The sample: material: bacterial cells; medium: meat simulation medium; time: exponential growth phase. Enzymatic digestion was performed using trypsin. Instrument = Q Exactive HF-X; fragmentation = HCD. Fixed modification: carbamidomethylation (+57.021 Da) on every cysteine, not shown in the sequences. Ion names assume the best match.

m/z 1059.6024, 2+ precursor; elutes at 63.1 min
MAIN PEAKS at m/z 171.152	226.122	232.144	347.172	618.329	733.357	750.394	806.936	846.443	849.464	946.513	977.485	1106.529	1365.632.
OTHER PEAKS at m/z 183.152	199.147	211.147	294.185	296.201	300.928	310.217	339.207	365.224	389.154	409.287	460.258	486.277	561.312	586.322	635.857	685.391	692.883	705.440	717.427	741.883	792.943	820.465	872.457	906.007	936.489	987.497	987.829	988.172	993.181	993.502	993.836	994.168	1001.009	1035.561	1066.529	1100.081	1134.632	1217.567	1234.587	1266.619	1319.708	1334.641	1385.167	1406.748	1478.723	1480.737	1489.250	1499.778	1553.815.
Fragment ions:
- 294.19: y2 +FK
- 365.22: y3 +A
- 705.44: y7
- 820.47: y8 +N(+0.98)
- 1035.56: y10 +SQ
- 1134.63: y11 +V
- 1319.71: y13 +GQ
- 1406.75: y14 +S
- 1553.82: y15 +F
- 946.51: y18^2+ +PQL
Likeliest peptide: LLPQLFSGQVSQN(+0.98)GGLIAFK [90%]
Mods: deamidation on N13
Monoisotopic mass: 2117.1521 Da
Matched intensity: 12%
Bonds covered: 10 of 19
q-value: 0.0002
Neutral mass: 2117.190 Da
Order not fixed by the main ion series: P3-L5, G8-Q9, S11-Q12, G14-I17, F19-K20